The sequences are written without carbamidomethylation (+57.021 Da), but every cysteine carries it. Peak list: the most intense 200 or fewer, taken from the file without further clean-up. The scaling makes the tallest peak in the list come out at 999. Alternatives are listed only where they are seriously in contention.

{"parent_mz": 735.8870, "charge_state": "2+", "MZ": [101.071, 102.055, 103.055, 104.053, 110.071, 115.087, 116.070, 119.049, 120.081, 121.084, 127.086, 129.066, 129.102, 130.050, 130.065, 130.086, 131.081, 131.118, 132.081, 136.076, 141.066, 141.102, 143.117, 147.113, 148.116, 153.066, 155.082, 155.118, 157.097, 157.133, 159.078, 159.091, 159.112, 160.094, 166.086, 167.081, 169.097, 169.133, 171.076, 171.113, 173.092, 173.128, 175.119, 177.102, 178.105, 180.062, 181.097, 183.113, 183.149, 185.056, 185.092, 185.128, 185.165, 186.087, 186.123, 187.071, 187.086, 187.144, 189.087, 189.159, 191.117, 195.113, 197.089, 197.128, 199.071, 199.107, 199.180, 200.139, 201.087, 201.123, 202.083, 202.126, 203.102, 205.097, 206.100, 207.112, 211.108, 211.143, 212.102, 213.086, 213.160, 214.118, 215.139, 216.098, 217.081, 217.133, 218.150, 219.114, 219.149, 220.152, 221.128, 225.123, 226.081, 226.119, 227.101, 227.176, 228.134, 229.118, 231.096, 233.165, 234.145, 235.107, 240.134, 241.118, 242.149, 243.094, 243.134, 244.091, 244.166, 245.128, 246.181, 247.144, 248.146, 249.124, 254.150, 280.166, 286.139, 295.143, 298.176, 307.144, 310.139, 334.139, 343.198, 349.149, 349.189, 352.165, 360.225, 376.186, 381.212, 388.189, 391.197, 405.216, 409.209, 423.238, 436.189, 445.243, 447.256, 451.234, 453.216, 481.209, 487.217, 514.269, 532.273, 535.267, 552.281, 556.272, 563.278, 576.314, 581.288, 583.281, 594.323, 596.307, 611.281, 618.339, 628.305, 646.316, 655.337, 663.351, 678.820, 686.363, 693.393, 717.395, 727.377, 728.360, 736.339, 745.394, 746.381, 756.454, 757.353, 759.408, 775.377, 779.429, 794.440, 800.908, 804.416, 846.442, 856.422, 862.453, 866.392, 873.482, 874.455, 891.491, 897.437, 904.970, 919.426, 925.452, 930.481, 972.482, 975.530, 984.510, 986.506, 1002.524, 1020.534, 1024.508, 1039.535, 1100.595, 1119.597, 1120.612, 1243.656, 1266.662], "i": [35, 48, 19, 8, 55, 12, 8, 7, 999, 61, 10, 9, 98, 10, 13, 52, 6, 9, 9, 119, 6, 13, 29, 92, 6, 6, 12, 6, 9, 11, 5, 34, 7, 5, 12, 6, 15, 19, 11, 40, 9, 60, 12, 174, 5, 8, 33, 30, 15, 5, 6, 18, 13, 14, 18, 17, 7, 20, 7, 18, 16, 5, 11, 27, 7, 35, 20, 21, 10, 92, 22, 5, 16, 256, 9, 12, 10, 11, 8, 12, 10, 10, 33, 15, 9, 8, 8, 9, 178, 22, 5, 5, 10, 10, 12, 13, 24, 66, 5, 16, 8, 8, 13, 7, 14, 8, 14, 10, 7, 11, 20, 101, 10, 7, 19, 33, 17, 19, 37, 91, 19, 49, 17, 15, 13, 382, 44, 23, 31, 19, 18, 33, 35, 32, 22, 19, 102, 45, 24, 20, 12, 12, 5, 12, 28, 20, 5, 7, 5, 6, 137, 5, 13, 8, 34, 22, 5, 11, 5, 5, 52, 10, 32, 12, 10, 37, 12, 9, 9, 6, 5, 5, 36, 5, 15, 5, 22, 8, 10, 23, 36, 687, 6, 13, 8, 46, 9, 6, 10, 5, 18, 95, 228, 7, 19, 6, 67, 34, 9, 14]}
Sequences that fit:
  GFFVEPTVFSNVK (secure, 99%)
Chemical formula: C71H103N15O19 | Calculated monoisotopic mass: 1469.7555 Da | Error: +2.7 ppm | Share of listed intensity explained: 69% | Cleavages seen: 11 of 12 | Protein's organism: Danio rerio | Neutral mass: 1469.759 Da
Marked peaks:
102.055	immonium E
120.081	immonium F
121.084	immonium F isotope
129.102	y1-H2O
130.086	y1-NH3
147.113	y1
148.116	y1 isotope
171.113	int. PT-CO
173.128	int. TV-CO
177.102	a2
178.105	a2 isotope
181.097	int. PT-H2O
183.113	int. TV-H2O
186.123	int. NV-CO
187.086	b2-H2O
199.107	int. PT
201.123	int. TV
202.083	int. SN
202.126	int. TV isotope
205.097	b2
206.100	b2 isotope
207.112	int. FS-CO
211.108	int. VE-H2O
214.118	int. NV
219.149	int. FV-CO
220.152	int. FV-CO isotope
227.101	int. EP
229.118	int. VE
235.107	int. FS
246.181	y2
247.144	int. FV
248.146	int. FV isotope
280.166	int. PTV-H2O
295.143	int. FF
298.176	int. PTV
343.198	y3-NH3
349.149	int. FSN
352.165	b3
360.225	y3
376.186	int. FVE
423.238	a4
445.243	int. PTVF
447.256	y4
451.234	b4
532.273	int. PTVFS
576.314	y5-H2O
594.323	y5
646.316	int. PTVFSN
693.393	y6
727.377	p-NH3^2
794.440	y7
873.482	y8-H2O
891.491	y8
1002.524	y9-H2O
1020.534	y9
1024.508	b9
1119.597	y10
1266.662	y11

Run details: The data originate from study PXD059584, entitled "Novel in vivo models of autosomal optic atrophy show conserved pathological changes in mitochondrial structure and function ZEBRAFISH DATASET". The sample material stems from Danio rerio. Conditions of this sample: material: larval heads. The protease here was trypsin. Note that the instrument was Q Exactive. Note that fragments of known charge are reported as if singly charged.